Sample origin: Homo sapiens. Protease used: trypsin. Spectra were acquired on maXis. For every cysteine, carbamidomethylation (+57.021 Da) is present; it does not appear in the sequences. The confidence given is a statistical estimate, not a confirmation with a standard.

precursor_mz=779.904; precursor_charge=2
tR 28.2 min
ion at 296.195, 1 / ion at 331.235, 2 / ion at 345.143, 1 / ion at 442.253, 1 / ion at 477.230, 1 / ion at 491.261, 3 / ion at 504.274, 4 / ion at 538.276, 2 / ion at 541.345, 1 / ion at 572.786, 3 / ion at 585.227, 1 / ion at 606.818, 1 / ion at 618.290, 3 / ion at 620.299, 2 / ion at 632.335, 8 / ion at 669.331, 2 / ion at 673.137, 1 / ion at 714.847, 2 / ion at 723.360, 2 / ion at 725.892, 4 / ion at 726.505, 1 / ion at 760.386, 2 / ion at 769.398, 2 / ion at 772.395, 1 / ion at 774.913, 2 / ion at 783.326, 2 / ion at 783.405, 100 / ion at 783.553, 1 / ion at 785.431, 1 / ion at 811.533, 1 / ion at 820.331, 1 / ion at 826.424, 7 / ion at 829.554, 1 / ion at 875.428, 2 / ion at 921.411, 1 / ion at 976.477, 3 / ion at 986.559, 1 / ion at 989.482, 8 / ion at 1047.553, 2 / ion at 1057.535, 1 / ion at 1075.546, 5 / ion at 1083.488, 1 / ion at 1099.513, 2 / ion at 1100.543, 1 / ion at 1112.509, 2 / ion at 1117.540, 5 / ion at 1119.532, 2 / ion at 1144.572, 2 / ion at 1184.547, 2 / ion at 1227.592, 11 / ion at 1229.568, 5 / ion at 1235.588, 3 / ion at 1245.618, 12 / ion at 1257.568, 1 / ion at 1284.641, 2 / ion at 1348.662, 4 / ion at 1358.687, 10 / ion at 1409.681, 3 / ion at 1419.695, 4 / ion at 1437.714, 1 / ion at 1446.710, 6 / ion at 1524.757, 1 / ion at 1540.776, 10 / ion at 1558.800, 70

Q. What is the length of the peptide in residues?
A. It has 13 residues.

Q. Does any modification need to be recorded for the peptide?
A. No modification to report.

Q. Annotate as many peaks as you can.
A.
ion	m/z
y4	504.274
y5 +Q	632.335
y6 +H	769.398
y7 +G	826.424
y8 +Y	989.482
y9 +Q	1117.540
y10 +Q	1245.618
y11 +I	1358.687
y12++ +S	723.360
y9-H2O	1099.513
y10-H2O	1227.592
y12-NH3++	714.847
b3-H2O	296.195
b7-H2O	772.395
precursor	1558.800

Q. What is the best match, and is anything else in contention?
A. {"ISIQQYGHQEVTR": "99%"}